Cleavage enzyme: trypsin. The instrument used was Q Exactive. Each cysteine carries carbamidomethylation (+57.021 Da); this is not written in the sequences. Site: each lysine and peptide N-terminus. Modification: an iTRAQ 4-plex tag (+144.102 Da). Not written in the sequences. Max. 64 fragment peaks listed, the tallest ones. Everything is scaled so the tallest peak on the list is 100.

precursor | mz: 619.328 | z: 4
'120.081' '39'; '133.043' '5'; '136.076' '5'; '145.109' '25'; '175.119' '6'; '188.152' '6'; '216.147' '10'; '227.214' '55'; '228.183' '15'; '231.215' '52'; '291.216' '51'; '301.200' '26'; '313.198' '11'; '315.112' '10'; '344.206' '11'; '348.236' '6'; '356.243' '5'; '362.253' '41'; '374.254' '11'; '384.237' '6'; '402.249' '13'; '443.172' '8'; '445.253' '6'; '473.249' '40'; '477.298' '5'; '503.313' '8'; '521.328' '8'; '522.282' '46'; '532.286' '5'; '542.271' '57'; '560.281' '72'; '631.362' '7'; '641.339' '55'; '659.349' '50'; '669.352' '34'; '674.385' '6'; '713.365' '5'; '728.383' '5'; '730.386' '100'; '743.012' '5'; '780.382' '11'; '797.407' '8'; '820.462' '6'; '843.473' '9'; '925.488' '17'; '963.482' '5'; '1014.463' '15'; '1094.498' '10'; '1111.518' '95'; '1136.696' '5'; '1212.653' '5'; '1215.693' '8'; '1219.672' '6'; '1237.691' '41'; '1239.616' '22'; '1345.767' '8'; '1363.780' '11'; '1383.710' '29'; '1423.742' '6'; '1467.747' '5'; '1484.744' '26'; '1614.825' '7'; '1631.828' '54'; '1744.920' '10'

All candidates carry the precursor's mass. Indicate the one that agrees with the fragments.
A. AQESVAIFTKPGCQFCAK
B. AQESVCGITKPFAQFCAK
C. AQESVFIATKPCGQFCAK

Candidate A: AQESVAIFTKPGCQFCAK.

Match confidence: high, 99%
Matched peaks: 120.081 immonium F | 133.043 immonium C(cam) | 145.109 whole tag | 188.152 a1 | 216.147 b1 | 291.216 y1 | 315.112 int PGC | 344.206 b2 | 356.243 int TK-H2O | 362.253 y2 | 374.254 int TK | 443.172 int PGCQ | 445.253 a3 | 473.249 b3 | 522.282 y3 | 532.286 a4 | 542.271 b4-H2O | 560.281 b4 | 641.339 b5-H2O | 659.349 b5 | 669.352 y4 | 713.365 b6-NH3 | 730.386 b6 | 780.382 y5-NH3 | 797.407 y5 | 843.473 b7 | 1014.463 y7 | 1094.498 y8-NH3 | 1111.518 y8 | 1345.767 b10-H2O | 1363.780 b10 | 1383.710 y9 | 1467.747 y10-NH3 | 1631.828 y11 | 1744.920 y12